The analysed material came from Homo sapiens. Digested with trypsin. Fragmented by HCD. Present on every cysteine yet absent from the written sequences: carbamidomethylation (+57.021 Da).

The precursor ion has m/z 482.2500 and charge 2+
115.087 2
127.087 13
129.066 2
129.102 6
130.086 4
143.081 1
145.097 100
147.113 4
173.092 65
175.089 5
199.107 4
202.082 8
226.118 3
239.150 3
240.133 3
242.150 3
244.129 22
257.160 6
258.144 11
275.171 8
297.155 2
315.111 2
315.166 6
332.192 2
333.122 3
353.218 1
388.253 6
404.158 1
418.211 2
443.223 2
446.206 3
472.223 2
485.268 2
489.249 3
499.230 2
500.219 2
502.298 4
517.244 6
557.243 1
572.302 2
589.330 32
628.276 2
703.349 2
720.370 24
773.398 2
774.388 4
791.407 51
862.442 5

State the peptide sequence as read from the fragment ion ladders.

Converting the precursor at m/z 482.2500 (2+) to neutral mass gives 962.485 Da.

y ladder (C-terminus first), start = water + proton (19.018):
y1 147.113: +128.095 = K
y2 275.171: +128.058 = Q
y3 388.253: +113.082 = L/I
y4 502.298: +114.045 = N
y5 589.330: +87.032 = S
y6 720.370: +131.040 = M
y7 791.407: +71.037 = A
y8 862.442: +71.035 = A
Difference between MH+ and the last y ion: 101.05 = T

b ladder as read from the N-terminus, with a proton (1.007) as the base:
b2 173.092: +172.085 = possibly A + T (order not shown)
b3 244.129: +71.037 = A

TAAMSNLQK is the matched peptide, and its calculated mass is 962.486 Da. The ladders do not distinguish L from I.

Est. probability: 0.99
Ion assignments:
115.087 int AA-CO
129.102 y1-H2O
130.086 y1-NH3
143.081 int AA
145.097 a2
147.113 y1
173.092 b2
202.082 int SN
226.118 b3-H2O
242.150 int LQ
244.129 b3
257.160 y2-H2O
258.144 y2-NH3
275.171 y2
297.155 int SNL-H2O
315.111 int MSN-H2O
315.166 int SNL
333.122 int MSN
388.253 y3
404.158 int AMSN
443.223 int SNLQ
446.206 int MSNL
485.268 y4-NH3
502.298 y4
572.302 y5-NH3
589.330 y5
703.349 y6-NH3
720.370 y6
773.398 y7-H2O
774.388 y7-NH3
791.407 y7
862.442 y8